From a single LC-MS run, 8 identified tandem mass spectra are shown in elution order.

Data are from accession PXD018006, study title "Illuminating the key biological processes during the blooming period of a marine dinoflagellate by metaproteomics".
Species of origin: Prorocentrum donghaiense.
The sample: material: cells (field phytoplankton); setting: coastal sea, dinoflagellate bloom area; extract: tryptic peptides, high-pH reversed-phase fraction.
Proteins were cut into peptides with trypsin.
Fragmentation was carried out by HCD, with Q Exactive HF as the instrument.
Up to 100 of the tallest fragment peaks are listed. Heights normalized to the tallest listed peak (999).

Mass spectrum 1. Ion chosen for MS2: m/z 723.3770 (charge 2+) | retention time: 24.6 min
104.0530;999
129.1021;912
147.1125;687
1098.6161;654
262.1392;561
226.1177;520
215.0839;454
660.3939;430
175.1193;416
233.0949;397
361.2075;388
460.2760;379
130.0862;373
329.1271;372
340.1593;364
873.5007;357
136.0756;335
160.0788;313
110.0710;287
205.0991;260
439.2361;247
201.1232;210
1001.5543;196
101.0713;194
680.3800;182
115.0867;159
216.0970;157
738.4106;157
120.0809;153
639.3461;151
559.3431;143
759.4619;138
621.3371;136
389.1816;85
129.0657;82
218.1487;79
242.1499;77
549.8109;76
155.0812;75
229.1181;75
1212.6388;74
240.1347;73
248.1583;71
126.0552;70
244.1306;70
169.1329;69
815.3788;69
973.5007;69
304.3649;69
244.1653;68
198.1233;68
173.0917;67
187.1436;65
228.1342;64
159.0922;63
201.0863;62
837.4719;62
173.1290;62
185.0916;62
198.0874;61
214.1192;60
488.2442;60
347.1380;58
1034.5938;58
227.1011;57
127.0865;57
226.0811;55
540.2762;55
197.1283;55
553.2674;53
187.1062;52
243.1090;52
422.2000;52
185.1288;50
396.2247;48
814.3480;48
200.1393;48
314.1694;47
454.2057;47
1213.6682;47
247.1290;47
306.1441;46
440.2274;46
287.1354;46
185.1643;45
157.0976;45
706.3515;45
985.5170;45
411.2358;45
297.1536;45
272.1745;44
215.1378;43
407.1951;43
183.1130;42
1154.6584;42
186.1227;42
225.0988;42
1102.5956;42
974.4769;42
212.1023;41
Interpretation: MTNPQNVTVVVDK isolated at M+1 (near certain)
PTMs: none
Theoretical neutral mass: 1443.7392 Da
What each peak is: imm. M at 104.0530 | y1-H2O at 129.1021 | y1 at 147.1125 | y10 at 1098.6161 | y2 at 262.1392 | internal-PQ at 226.1177 | b2-H2O at 215.0839 | y6 at 660.3939 | b2 at 233.0949 | y3 at 361.2075 | y4 at 460.2760 | y1-NH3 at 130.0862 | b3-H2O at 329.1271 | internal-NPQ at 340.1593 | y8 at 873.5007 | a2 at 205.0991 | internal-VT at 201.1232 | y9 at 1001.5543 | imm. Q at 101.0713 | internal-TN at 216.0970 | internal-PQNVTV at 639.3461 | y5 at 559.3431 | y7 at 759.4619 | y10++ at 549.8109 | y2-H2O at 244.1306 | internal-PQ-CO at 198.1233 | internal-VT-CO at 173.1290 | internal-TN-H2O at 198.0874 | internal-NV at 214.1192 | b3 at 347.1380 | internal-PQNVT at 540.2762 | internal-QN at 243.1090 | internal-VVD at 314.1694 | internal-NPQN at 454.2057 | internal-VT-H2O at 183.1130 | internal-NV-CO at 186.1227 | internal-NP at 212.1023

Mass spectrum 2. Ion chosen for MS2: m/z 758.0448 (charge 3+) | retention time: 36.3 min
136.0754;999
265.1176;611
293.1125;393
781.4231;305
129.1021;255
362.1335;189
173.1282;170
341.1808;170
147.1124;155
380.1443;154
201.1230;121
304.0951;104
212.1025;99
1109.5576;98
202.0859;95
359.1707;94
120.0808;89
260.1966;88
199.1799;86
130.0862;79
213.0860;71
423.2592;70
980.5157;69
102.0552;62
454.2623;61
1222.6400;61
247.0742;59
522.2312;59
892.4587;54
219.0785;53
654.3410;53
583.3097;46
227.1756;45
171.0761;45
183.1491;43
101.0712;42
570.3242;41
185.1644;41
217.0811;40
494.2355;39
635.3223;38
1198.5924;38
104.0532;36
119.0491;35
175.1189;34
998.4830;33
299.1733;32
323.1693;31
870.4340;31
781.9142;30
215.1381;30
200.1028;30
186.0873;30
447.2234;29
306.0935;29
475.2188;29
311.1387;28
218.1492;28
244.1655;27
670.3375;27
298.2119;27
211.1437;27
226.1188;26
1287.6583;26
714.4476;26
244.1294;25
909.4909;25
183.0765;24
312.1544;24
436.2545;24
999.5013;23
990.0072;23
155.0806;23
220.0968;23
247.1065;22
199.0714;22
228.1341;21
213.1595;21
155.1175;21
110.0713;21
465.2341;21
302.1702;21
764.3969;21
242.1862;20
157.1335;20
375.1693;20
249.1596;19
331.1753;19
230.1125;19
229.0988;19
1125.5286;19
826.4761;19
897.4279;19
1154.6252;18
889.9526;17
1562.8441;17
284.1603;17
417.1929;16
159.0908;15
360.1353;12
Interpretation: YESITDPDKIEAQPNFYIK isolated at M+1 (near certain)
PTMs: none
Theoretical neutral mass: 2270.1107 Da
What each peak is: imm. Y at 136.0754 | a2 at 265.1176 | b2 at 293.1125 | y6 at 781.4231 | y1-H2O at 129.1021 | b3-H2O at 362.1335 | internal-SI-CO at 173.1282 | internal-PDK at 341.1808 | y1 at 147.1124 | b3 at 380.1443 | internal-SI at 201.1230 | internal-PN at 212.1025 | y9 at 1109.5576 | internal-PNF at 359.1707 | imm. F at 120.0808 | y2 at 260.1966 | y1-NH3 at 130.0862 | internal-DP at 213.0860 | y3 at 423.2592 | y8 at 980.5157 | imm. E at 102.0552 | internal-PDKI at 454.2623 | y10 at 1222.6400 | internal-PNFY at 522.2312 | y7-NH3 at 892.4587 | internal-PDKIEA at 654.3410 | internal-PDKIE at 583.3097 | imm. Q at 101.0712 | y4 at 570.3242 | internal-ES at 217.0811 | y13++ at 781.9142 | internal-IT at 215.1381 | internal-AQ at 200.1028 | b4-H2O at 475.2188 | internal-FY at 311.1387 | internal-QP at 226.1188 | internal-DK at 244.1294 | y7 at 909.4909 | y17++ at 990.0072 | internal-ES-H2O at 199.0714 | internal-SIT at 302.1702 | y6-NH3 at 764.3969 | y2-H2O at 242.1862 | y15++ at 889.9526 | internal-SIT-H2O at 284.1603

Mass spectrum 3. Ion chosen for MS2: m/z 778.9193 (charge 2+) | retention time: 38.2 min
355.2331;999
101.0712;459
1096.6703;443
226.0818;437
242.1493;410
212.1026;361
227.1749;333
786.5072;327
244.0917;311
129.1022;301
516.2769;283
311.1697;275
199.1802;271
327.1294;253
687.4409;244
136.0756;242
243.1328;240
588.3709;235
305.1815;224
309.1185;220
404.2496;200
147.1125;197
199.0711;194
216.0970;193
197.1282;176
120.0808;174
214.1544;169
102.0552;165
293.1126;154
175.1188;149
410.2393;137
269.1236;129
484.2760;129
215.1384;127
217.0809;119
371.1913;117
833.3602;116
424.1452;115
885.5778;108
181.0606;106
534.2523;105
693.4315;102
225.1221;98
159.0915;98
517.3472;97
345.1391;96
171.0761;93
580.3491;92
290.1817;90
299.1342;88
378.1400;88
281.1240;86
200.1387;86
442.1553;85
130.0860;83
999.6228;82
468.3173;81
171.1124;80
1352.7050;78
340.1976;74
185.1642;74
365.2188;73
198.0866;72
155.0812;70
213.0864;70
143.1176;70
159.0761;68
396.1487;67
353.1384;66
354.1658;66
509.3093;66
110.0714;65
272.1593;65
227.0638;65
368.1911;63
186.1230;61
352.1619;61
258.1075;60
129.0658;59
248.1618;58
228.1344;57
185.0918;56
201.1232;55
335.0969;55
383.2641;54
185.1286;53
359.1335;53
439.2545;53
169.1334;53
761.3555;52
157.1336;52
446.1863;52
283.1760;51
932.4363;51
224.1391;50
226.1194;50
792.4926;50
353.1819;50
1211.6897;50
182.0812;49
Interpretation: ENTDPNVVVALVGTK isolated at M+1 (near certain)
PTMs: none
Theoretical neutral mass: 1554.8253 Da
What each peak is: y11 at 1096.6703 | b2-H2O at 226.0818 | y8 at 786.5072 | b2 at 244.0917 | y1-H2O at 129.1022 | internal-PNV at 311.1697 | b3-H2O at 327.1294 | y7 at 687.4409 | y6 at 588.3709 | y3 at 305.1815 | y4 at 404.2496 | y1 at 147.1125 | a2 at 216.0970 | a1 at 102.0552 | internal-PNVV at 410.2393 | y9 at 885.5778 | b3 at 345.1391 | b4-H2O at 442.1553 | y1-NH3 at 130.0860 | y10 at 999.6228 | internal-PNVVV at 509.3093 | b2-NH3 at 227.0638 | y2 at 248.1618 | internal-VVAL at 383.2641 | y12 at 1211.6897

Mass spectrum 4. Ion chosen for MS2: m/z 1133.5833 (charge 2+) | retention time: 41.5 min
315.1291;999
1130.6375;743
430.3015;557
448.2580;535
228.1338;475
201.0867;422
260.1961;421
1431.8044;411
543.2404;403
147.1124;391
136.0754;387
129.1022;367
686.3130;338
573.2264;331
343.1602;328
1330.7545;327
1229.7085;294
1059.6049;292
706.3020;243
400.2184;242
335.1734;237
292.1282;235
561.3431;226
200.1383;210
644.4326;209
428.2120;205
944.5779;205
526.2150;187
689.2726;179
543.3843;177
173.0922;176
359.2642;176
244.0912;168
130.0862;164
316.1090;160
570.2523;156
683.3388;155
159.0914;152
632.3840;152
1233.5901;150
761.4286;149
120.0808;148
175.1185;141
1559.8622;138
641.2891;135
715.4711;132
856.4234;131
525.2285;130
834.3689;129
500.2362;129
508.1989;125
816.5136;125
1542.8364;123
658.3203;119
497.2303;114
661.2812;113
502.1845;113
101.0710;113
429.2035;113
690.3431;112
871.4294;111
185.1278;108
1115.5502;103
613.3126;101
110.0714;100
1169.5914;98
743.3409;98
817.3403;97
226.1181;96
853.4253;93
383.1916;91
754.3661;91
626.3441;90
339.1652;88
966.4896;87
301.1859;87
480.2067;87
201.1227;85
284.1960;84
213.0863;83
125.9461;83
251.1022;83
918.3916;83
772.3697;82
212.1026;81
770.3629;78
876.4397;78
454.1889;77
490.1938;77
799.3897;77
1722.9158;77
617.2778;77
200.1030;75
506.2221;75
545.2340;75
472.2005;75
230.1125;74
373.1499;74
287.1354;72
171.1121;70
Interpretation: AENLDYQTTVADQTATIAVLK isolated at M+1 (near certain)
PTMs: none
Theoretical neutral mass: 2264.1536 Da
What each peak is: b3 at 315.1291 | y11 at 1130.6375 | y4 at 430.3015 | internal-NL at 228.1338 | b2 at 201.0867 | y2 at 260.1961 | y14 at 1431.8044 | b5 at 543.2404 | y1 at 147.1124 | imm. Y at 136.0754 | y1-H2O at 129.1022 | internal-NLD at 343.1602 | y13 at 1330.7545 | y12 at 1229.7085 | y10 at 1059.6049 | b6 at 706.3020 | a4 at 400.2184 | internal-YQ at 292.1282 | internal-NL-CO at 200.1383 | y6 at 644.4326 | b4 at 428.2120 | y9 at 944.5779 | b5-NH3 at 526.2150 | b6-NH3 at 689.2726 | y5 at 543.3843 | a2 at 173.0922 | y3 at 359.2642 | internal-EN at 244.0912 | y1-NH3 at 130.0862 | y15 at 1559.8622 | y7 at 715.4711 | b5-H2O at 525.2285 | b7 at 834.3689 | internal-DYQT at 508.1989 | y8 at 816.5136 | y15-NH3 at 1542.8364 | imm. Q at 101.0710 | internal-IA at 185.1278 | b7-NH3 at 817.3403 | internal-TV at 201.1227 | internal-IAV at 284.1960 | internal-QT-H2O at 212.1026 | y16 at 1722.9158 | internal-NLDY at 506.2221 | internal-ENLD at 472.2005 | internal-QT at 230.1125 | a3 at 287.1354 | internal-VA at 171.1121

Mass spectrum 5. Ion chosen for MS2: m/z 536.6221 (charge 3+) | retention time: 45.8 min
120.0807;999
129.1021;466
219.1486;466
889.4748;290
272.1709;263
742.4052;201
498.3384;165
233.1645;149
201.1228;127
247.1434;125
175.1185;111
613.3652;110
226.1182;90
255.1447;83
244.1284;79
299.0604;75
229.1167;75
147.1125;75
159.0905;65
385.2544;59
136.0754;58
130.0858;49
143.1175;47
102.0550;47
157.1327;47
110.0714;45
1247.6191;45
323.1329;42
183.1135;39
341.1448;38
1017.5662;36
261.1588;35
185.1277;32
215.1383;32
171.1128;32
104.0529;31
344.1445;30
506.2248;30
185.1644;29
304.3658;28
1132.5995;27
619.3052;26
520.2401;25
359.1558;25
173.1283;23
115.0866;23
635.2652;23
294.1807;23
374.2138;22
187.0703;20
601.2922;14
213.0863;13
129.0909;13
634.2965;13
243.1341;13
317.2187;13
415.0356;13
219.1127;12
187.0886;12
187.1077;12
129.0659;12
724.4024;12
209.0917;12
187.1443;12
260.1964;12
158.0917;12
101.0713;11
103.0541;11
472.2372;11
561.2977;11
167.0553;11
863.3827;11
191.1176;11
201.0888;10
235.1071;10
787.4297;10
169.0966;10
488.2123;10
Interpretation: VFIN[Deamidated]DKFEDLIPR isolated at M+1 (very likely)
PTMs: deamidation on N4
Theoretical neutral mass: 1605.8403 Da
What each peak is: imm. F at 120.0807 | a2 at 219.1486 | y7 at 889.4748 | y2 at 272.1709 | y6 at 742.4052 | y4 at 498.3384 | internal-FI-CO at 233.1645 | internal-IN[Deamidated]-CO at 201.1228 | b2 at 247.1434 | y1 at 175.1185 | y5 at 613.3652 | y2-NH3 at 255.1447 | internal-DK at 244.1284 | internal-IN[Deamidated] at 229.1167 | y3 at 385.2544 | imm. E at 102.0550 | y10 at 1247.6191 | y8 at 1017.5662 | internal-FI at 261.1588 | internal-IN[Deamidated]D at 344.1445 | internal-N[Deamidated]DKF at 506.2248 | y9 at 1132.5995 | internal-DKFE at 520.2401 | internal-N[Deamidated]DK at 359.1558 | y6-H2O at 724.4024 | y1-NH3 at 158.0917 | internal-IN[Deamidated]DK at 472.2372

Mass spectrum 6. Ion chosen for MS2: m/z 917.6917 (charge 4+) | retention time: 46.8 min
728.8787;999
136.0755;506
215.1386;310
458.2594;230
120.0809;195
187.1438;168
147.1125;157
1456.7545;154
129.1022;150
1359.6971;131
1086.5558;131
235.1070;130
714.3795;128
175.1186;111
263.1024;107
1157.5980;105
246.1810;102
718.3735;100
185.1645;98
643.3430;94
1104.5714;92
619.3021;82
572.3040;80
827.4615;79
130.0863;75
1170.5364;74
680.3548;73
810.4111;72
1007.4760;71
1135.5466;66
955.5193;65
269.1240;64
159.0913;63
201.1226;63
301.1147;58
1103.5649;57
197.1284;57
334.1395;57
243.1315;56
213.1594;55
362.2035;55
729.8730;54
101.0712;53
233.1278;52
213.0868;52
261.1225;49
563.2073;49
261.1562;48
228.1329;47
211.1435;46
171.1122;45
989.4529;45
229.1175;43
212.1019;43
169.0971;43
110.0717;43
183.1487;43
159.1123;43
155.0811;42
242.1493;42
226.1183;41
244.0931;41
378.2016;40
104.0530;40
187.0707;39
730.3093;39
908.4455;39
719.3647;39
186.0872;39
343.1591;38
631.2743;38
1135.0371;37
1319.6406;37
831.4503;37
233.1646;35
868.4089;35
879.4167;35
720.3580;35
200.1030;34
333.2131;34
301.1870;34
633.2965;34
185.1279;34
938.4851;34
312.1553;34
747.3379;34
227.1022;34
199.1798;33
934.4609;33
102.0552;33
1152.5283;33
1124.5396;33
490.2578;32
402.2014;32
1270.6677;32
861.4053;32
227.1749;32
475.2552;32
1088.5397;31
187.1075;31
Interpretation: ELN[Deamidated]GHVLDQYLNPGNPLAHYDGTGEEIVEQTGGK isolated at M+2 (very likely)
PTMs: deamidation on N3
Theoretical neutral mass: 3664.7281 Da
What each peak is: imm. Y at 136.0755 | a2 at 215.1386 | y1 at 147.1125 | y1-H2O at 129.1022 | y7 at 718.3735 | y6 at 619.3021 | y1-NH3 at 130.0863 | b10 at 1170.5364 | b9 at 1007.4760 | y22++ 13C at 1135.5466 | internal-NPG at 269.1240 | b2 at 243.1315 | y4 at 362.2035 | imm. Q at 101.0712 | y3 at 261.1562 | b9-H2O at 989.4529 | imm. H at 110.0717 | y22++ at 1135.0371 | y8 at 831.4503 | b8 at 879.4167 | b6-H2O at 633.2965 | a1 at 102.0552 | b10-H2O at 1152.5283 | y5 at 490.2578 | b8-H2O at 861.4053 | y2-NH3 at 187.1075

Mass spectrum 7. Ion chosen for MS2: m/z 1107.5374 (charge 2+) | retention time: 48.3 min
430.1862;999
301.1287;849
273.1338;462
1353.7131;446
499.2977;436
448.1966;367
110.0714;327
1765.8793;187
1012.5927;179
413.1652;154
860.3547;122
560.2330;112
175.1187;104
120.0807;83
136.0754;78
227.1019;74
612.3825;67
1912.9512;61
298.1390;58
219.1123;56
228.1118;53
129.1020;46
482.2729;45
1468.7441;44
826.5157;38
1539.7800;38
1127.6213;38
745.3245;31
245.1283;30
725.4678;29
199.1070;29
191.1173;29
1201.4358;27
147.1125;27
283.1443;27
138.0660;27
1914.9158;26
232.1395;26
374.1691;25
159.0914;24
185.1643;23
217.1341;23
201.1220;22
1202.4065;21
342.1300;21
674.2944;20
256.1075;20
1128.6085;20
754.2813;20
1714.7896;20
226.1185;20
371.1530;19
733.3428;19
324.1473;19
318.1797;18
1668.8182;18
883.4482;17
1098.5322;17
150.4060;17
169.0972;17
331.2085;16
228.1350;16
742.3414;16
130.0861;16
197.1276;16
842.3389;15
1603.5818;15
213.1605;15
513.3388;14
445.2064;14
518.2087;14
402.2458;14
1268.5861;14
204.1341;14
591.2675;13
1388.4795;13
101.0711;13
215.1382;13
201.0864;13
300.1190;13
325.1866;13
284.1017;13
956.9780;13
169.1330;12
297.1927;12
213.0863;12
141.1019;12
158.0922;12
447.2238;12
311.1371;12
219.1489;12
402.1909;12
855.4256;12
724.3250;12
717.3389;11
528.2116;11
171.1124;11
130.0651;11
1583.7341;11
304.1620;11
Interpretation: HYFPEADPEDWTLIPAGVR isolated at M+1 (near certain)
PTMs: none
Theoretical neutral mass: 2212.0589 Da
What each peak is: b3-H2O at 430.1862 | b2 at 301.1287 | a2 at 273.1338 | y12 at 1353.7131 | y5 at 499.2977 | b3 at 448.1966 | imm. H at 110.0714 | y16 at 1765.8793 | y9 at 1012.5927 | internal-PEAD at 413.1652 | b7 at 860.3547 | y1 at 175.1187 | imm. F at 120.0807 | imm. Y at 136.0754 | internal-PE at 227.1019 | y6 at 612.3825 | y17 at 1912.9512 | internal-PEA at 298.1390 | y5-NH3 at 482.2729 | y13 at 1468.7441 | y8 at 826.5157 | y14 at 1539.7800 | y10 at 1127.6213 | b6 at 745.3245 | internal-FP at 245.1283 | y7 at 725.4678 | internal-PE-CO at 199.1070 | internal-YF-CO at 283.1443 | internal-FPE at 374.1691 | imm. W at 159.0914 | internal-FP-CO at 217.1341 | internal-DPE at 342.1300 | b5 at 674.2944 | b14 at 1714.7896 | internal-PAG at 226.1185 | y15 at 1668.8182 | y16++ at 883.4482 | precursor-NH3++ at 1098.5322 | internal-PA at 169.0972 | y3 at 331.2085 | internal-AGV at 228.1350 | internal-PEDWTL at 742.3414 | internal-TL-H2O at 197.1276 | b7-H2O at 842.3389 | internal-FPEA at 445.2064 | y4 at 402.2458 | internal-TL at 215.1382 | internal-EA at 201.0864 | internal-PAGV at 325.1866 | y17++ at 956.9780 | internal-DP at 213.0863 | internal-PA-CO at 141.1019 | y1-NH3 at 158.0922 | internal-YF at 311.1371 | a6 at 717.3389 | internal-PEDW at 528.2116

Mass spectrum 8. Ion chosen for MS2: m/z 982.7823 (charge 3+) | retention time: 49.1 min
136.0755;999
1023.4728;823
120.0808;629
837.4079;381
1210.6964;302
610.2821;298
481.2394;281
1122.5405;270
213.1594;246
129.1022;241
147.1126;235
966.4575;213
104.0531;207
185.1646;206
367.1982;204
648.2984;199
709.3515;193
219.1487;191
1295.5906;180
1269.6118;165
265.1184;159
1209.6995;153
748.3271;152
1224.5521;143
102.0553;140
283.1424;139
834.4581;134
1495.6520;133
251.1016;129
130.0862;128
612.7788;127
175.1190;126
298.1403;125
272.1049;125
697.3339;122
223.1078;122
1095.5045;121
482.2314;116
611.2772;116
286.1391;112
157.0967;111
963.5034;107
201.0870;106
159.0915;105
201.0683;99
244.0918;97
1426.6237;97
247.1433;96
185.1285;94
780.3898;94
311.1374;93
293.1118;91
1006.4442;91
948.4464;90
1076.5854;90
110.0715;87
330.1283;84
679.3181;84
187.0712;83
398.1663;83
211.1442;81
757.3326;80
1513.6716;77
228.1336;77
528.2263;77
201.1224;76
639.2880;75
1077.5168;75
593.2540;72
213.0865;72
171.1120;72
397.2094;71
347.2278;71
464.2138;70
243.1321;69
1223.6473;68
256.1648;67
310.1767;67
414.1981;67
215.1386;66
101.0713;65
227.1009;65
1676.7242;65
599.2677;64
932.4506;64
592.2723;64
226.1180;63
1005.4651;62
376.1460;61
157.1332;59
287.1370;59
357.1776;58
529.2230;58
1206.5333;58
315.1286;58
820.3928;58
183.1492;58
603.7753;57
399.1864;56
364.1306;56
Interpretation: EYTFRPTAEEAMSYFVGEGAVENGYK isolated at M+1 (near certain)
PTMs: none
Theoretical neutral mass: 2944.3225 Da
What each peak is: imm. Y at 136.0755 | y10 at 1023.4728 | imm. F at 120.0808 | y8 at 837.4079 | y5 at 610.2821 | y4 at 481.2394 | y11 at 1122.5405 | y1-H2O at 129.1022 | y1 at 147.1126 | b8 at 966.4575 | imm. M at 104.0531 | y3 at 367.1982 | b11++ at 648.2984 | y6 at 709.3515 | internal-FV-CO at 219.1487 | b11 at 1295.5906 | y12 at 1269.6118 | a2 at 265.1184 | b13-H2O++ at 748.3271 | b10 at 1224.5521 | a1 at 102.0553 | internal-YF-CO at 283.1424 | b13-H2O at 1495.6520 | internal-SY at 251.1016 | y1-NH3 at 130.0862 | b10++ at 612.7788 | b5 at 697.3339 | internal-SY-CO at 223.1078 | b9 at 1095.5045 | internal-VGE at 286.1391 | internal-VG at 157.0967 | internal-AE at 201.0870 | internal-EN at 244.0918 | b12 at 1426.6237 | internal-FV at 247.1433 | y7 at 780.3898 | internal-YF at 311.1374 | b2 at 293.1118 | y10-NH3 at 1006.4442 | b8-H2O at 948.4464 | internal-AEE at 330.1283 | b5-H2O at 679.3181 | internal-GE at 187.0712 | b13++ at 757.3326 | b13 at 1513.6716 | internal-GAV at 228.1336 | internal-PTAEE at 528.2263 | b11-H2O++ at 639.2880 | y5-NH3 at 593.2540 | internal-AV at 171.1120 | y4-NH3 at 464.2138 | y2 at 310.1767 | internal-AVEN at 414.1981 | b14 at 1676.7242 | internal-PTAEEA at 599.2677 | y5-H2O at 592.2723 | y10-H2O at 1005.4651 | b3-H2O at 376.1460 | internal-EGAV at 357.1776 | b10-H2O at 1206.5333 | internal-GEGA at 315.1286 | b10-H2O++ at 603.7753 | internal-PTAE at 399.1864